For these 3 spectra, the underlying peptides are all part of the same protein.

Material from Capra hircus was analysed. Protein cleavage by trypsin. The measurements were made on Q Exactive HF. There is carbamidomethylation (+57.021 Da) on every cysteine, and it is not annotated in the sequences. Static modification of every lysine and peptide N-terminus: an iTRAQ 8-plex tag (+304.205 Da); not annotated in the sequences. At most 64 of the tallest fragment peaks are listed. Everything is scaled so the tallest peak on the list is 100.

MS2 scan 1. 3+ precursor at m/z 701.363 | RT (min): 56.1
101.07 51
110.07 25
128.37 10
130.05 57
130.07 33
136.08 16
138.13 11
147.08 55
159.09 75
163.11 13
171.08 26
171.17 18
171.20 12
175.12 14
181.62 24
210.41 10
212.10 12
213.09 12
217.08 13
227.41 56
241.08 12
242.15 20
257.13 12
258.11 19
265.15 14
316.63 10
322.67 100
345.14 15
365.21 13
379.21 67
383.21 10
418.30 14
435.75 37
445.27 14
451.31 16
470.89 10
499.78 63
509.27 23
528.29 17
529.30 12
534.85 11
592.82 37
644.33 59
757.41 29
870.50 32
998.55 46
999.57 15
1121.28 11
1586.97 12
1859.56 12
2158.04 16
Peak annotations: {"101.07": "imm Q", "110.07": "imm H", "130.05": "y1-NH3", "147.08": "y1", "159.09": "imm W", "217.08": "internal TD", "242.15": "internal LQ", "258.11": "y2-NH3", "265.15": "b2++", "322.67": "b3++", "345.14": "y3-NH3", "379.21": "b4++", "435.75": "b5++", "499.78": "b6++", "529.30": "b2", "592.82": "b7++", "644.33": "b3", "757.41": "b4", "870.50": "b5", "998.55": "b6"}
Best hit: SHDILQWVLQTDSQQ
Chance of being right: 0.99

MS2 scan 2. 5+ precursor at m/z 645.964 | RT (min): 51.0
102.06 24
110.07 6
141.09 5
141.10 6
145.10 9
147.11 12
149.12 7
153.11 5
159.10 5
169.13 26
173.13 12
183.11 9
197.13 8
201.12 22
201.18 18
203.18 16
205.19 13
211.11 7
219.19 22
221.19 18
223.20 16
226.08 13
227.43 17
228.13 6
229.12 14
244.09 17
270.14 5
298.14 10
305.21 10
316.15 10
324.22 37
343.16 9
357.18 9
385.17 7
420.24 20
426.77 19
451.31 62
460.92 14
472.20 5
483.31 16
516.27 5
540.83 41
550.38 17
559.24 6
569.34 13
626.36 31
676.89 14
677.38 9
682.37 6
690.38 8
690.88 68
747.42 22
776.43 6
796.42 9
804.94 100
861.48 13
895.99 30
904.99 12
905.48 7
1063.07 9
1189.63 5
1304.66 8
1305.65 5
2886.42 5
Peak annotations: {"102.06": "imm E", "169.13": "internal VP-CO", "173.13": "internal LS-CO", "183.11": "internal LS-H2O", "197.13": "internal VP", "201.12": "internal LS", "226.08": "internal NE-H2O", "228.13": "internal LN", "229.12": "internal LD", "244.09": "internal NE", "305.21": "cleaved tag", "316.15": "internal DLS", "324.22": "y3++", "343.16": "internal DLN", "357.18": "internal NEL", "420.24": "b1", "426.77": "b2++", "451.31": "y1", "472.20": "internal NELD", "483.31": "b3++", "540.83": "b4++", "550.38": "y2", "569.34": "b5++", "626.36": "b6++", "682.37": "b7-NH3++", "690.88": "b7++", "747.42": "b8++", "796.42": "b9-NH3++", "804.94": "b9++", "861.48": "b10++", "895.99": "b11-H2O++", "904.99": "b11++"}
Best hit: DKLDGNELDLSLSDLNEVPVK
Chance of being right: 0.99

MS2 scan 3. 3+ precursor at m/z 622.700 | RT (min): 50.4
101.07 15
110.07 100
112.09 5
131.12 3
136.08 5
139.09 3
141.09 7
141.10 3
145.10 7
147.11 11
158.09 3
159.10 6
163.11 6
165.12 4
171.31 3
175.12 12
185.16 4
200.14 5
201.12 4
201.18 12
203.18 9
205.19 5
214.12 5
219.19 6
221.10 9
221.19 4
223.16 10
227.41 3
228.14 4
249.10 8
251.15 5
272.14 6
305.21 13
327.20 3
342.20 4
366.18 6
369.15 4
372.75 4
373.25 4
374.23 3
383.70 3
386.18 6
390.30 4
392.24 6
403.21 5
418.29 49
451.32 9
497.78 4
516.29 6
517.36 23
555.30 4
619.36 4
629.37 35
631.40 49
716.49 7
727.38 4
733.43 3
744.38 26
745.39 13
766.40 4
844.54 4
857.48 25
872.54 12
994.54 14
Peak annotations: {"101.07": "imm Q", "110.07": "imm H", "112.09": "imm R-NH3", "158.09": "y1-NH3", "175.12": "y1", "200.14": "internal NL-CO", "214.12": "internal VN", "223.16": "internal HL-CO", "228.14": "internal NL", "251.15": "internal HL", "272.14": "y2-NH3", "327.20": "internal VNL", "342.20": "internal LDL", "366.18": "internal HLD", "386.18": "y3-NH3", "390.30": "a1", "403.21": "y3", "418.29": "b1", "497.78": "y8++", "516.29": "y4", "517.36": "b2", "619.36": "b8++", "629.37": "y5", "631.40": "b3", "727.38": "y6-NH3", "857.48": "y7", "872.54": "b5", "994.54": "y8"}
Best hit: LVNLQHLDLLNNR
Chance of being right: 0.99

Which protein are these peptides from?
Leucine-rich repeat-containing protein 59 (LRRC59, A0A452DVV9).

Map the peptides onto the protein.
DKLDGNELDLSLSDLNEVPVK (13-33), LVNLQHLDLLNNR (84-96), SHDILQWVLQTDSQQ (292-306).

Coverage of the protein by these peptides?
49 of its 306 residues (16%).